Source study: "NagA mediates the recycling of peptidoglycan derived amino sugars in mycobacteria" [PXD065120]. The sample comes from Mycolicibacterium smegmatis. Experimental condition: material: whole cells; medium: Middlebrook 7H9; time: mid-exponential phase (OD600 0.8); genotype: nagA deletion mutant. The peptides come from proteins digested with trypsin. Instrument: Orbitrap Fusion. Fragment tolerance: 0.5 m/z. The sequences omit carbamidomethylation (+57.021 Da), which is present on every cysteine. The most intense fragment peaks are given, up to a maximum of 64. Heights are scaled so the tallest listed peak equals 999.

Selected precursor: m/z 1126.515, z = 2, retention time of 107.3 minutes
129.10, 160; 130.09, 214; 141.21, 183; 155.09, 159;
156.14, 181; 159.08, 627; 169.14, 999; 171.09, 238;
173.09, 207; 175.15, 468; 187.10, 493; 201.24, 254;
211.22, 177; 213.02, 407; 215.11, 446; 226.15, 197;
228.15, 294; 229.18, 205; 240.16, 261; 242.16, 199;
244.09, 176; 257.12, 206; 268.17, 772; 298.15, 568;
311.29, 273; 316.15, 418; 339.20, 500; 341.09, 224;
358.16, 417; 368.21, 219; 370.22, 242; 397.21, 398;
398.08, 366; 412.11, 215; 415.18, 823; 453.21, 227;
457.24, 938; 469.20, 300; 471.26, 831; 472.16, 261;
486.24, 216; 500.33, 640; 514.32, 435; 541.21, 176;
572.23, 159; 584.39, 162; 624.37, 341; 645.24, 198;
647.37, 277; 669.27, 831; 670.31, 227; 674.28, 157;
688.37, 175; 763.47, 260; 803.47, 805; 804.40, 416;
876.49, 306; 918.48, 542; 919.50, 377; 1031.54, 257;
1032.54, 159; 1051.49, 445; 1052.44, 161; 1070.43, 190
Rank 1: NGWGVPGLSWM(ox)PGEVPDPFGH 90%
Mods: oxidation on M11
Formula: C104H142N26O29S
Matched intensity: 30%
Protein's organism: Mycolicibacterium smegmatis
Order taken from the database: N1-W3, P6-M11, P12-V15, P18-F19
Interpreted peaks:
155.09,b2-NH3
156.14,y1
159.08,Imm-W
213.02,y2
341.09,b3-NH3
358.16,b3
397.21,b4-H2O
415.18,b4
457.24,y4
486.24,a5
514.32,b5
572.23,y5
669.27,y6
670.31,y6+i
763.47,b8-H2O
1051.49,y10
1052.44,y10+i